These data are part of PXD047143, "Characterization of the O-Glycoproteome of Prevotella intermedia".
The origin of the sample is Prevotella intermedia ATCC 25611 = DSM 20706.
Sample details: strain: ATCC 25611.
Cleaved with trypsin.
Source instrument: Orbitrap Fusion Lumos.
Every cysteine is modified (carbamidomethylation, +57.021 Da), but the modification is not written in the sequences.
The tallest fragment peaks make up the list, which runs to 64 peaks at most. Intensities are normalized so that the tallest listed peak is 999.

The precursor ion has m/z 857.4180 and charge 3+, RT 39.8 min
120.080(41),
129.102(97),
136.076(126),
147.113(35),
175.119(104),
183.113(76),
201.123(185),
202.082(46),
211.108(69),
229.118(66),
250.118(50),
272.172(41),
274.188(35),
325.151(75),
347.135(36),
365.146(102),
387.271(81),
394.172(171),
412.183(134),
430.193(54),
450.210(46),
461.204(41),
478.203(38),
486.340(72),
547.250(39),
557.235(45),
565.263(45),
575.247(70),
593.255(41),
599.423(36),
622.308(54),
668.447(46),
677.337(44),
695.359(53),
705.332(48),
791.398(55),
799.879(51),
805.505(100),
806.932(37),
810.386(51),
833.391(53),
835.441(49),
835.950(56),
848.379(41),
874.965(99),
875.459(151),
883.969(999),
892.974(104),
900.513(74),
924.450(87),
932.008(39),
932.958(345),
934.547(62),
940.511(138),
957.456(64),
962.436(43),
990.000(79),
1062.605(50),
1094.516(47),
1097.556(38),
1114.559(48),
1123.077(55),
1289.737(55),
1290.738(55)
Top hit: EVNSYIPGEGHNLQEHS(ph)IVLVR
Conf.: very high
Modified residues: phosphorylation on S17; Chemical formula: C109H173N32O38P; Calculated mass: 2569.2326 Da; Precursor mass error: -0.2 ppm; Backbone bonds with an ion: 10 of 21; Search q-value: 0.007; From protein: Small ribosomal subunit protein uS12 (rpsL, A0A0H5B2T7); Residues: 62-83; Species: Prevotella intermedia
Matched peaks: imm. Y at 136.076, y(1) at 175.119, a(2) at 201.123, int. NS at 202.082, b(2)-H2O at 211.108, b(2) at 229.118, y(2) at 274.188, b(3)-H2O at 325.151, int. NSY-H2O at 347.135, int. NSY at 365.146, y(3) at 387.271, b(4)-H2O at 412.183, b(4) at 430.193, int. PGEGH at 478.203, y(4) at 486.340, a(5) at 565.263, b(5)-H2O at 575.247, b(5) at 593.255, y(5) at 599.423, y(6)-H3PO4 at 668.447, y(13)²⁺ at 791.398, y(7)-H3PO4 at 805.505, y(14)-H3PO4²⁺ at 806.932, y(15)-H3PO4²⁺ at 835.441, y(15)-H3PO4²⁺+i at 835.950, y(16)-H3PO4²⁺ at 883.969, y(16)-NH3²⁺ at 924.450, y(16)²⁺ at 932.958, y(8)-H3PO4 at 934.547, y(17)-H3PO4²⁺ at 940.511, y(9)-H3PO4 at 1062.605, y(11)-H3PO4 at 1289.737, y(11)-H3PO4+i at 1290.738